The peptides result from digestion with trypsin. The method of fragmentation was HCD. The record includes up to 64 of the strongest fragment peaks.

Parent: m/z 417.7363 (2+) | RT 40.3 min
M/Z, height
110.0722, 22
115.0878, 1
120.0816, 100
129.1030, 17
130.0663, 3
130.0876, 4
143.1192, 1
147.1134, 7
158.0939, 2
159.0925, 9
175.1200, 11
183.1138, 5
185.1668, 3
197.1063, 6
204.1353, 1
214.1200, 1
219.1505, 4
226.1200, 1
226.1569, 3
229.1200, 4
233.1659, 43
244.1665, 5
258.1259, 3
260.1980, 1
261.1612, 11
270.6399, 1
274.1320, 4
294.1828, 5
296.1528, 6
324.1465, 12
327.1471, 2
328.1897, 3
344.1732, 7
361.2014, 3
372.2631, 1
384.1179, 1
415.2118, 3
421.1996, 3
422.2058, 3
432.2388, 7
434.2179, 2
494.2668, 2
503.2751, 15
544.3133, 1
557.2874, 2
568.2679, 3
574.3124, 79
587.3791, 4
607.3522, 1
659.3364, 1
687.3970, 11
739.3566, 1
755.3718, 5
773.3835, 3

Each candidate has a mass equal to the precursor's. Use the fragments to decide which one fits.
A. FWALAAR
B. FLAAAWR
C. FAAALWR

Candidate B.

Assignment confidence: high
Fragment annotation: 175.1200 -> y1, 361.2014 -> y2, 432.2388 -> y3, 503.2751 -> y4, 574.3124 -> y5, 687.3970 -> y6, 261.1612 -> b2, 158.0939 -> y1-NH3, 344.1732 -> y2-NH3, 415.2118 -> y3-NH3, 557.2874 -> y5-NH3, 233.1659 -> a2, 214.1200 -> int(AAA), 258.1259 -> int(AW), 120.0816 -> imm(F), 159.0925 -> imm(W)